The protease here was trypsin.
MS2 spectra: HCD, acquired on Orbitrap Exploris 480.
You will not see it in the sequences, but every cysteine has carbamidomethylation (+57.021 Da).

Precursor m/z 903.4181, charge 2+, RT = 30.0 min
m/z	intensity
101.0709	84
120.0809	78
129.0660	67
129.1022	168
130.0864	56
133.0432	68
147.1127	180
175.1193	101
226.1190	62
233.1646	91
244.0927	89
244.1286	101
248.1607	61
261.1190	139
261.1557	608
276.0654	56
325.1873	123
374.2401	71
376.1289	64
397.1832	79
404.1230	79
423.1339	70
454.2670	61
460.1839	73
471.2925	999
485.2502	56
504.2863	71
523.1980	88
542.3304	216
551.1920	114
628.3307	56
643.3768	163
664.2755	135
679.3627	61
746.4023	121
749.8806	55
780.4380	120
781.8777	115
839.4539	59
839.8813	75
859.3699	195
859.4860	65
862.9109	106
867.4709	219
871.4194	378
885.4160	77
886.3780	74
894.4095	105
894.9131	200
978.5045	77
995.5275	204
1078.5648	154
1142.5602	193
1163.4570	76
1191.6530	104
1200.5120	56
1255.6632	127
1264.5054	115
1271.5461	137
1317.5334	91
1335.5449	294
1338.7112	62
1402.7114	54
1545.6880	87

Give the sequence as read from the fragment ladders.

Precursor record: m/z 903.4181 | charge 2+ | neutral mass 1804.822 Da.

In the y series, reading runs from the C-terminus and begins at water plus a proton (19.018):
y1 147.1127: +128.0949 = K
y2 261.1557: +114.0430 = N
y3 374.2401: +113.0844 = L/I
y4 471.2925: +97.0524 = P
y5 542.3304: +71.0379 = A
y6 643.3768: +101.0464 = T
y7 780.4380: +137.0612 = H
y8 867.4709: +87.0329 = S
y9 995.5275: +128.0566 = Q
y10 1142.5602: +147.0327 = M(+15.99)
y12 1402.7114: +260.1512 = perhaps F + L/I (order unknown)
Last y ion to whole peptide (MH+): 403.12 = an unread stretch

From the N-terminus, the b series, with one proton (1.007) as its origin:
b ion 129.0660: +128.0587 = perhaps Q, or A + G (order unknown)
b ion 244.0927: +115.0267 = D
b ion 404.1230: +160.0303 = C(+57.02)
b ion 551.1920: +147.0690 = F
b ion 664.2755: +113.0835 = L/I
b ion 1163.4570: +499.1815 = an unread stretch
b ion 1264.5054: +101.0484 = T
b ion 1335.5449: +71.0395 = A
b ion 1545.6880: +210.1431 = perhaps L/I + P (order unknown)
End of the b ladder to MH+ - H2O: 242.13 = perhaps E + L/I, or K + N (order unknown)

Result: <gap 128.0587>DCFLM[Oxidation]QSHTAPLNK, incomplete where a mass is shown. Read L as L or I.

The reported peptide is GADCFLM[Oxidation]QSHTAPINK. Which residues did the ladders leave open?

GA accounts for the 128.0587 gap (calc. 128.059).
Calculated mass 1804.824 Da; observed 1804.822 Da.

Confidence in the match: 99%
Identified fragments:
m/z 101.0709: a2
m/z 120.0809: imm. F
m/z 129.0660: b2
m/z 129.1022: y1-H2O
m/z 130.0864: y1-NH3
m/z 133.0432: imm. C(cam)
m/z 147.1127: y1
m/z 244.0927: b3
m/z 244.1286: y2-NH3
m/z 261.1557: y2
m/z 276.0654: int. DC
m/z 325.1873: int. PIN
m/z 374.2401: y3
m/z 376.1289: a4
m/z 397.1832: int. SHTA
m/z 404.1230: b4
m/z 423.1339: int. DCF
m/z 454.2670: y4-NH3
m/z 471.2925: y4
m/z 523.1980: a5
m/z 542.3304: y5
m/z 551.1920: b5
m/z 628.3307: y11 2+
m/z 643.3768: y6
m/z 664.2755: b6
m/z 749.8806: y13-CH4SO 2+
m/z 780.4380: y7
m/z 781.8777: y13 2+
m/z 867.4709: y8
m/z 871.4194: precursor-CH4SO 2+
m/z 894.4095: precursor-H2O 2+
m/z 894.9131: precursor-NH3 2+
m/z 978.5045: y9-NH3
m/z 995.5275: y9
m/z 1078.5648: y10-CH4SO
m/z 1142.5602: y10
m/z 1163.4570: b10
m/z 1191.6530: y11-CH4SO
m/z 1200.5120: b11-CH4SO
m/z 1264.5054: b11
m/z 1271.5461: b12-CH4SO
m/z 1317.5334: b12-H2O
m/z 1335.5449: b12
m/z 1338.7112: y12-CH4SO
m/z 1402.7114: y12
m/z 1545.6880: b14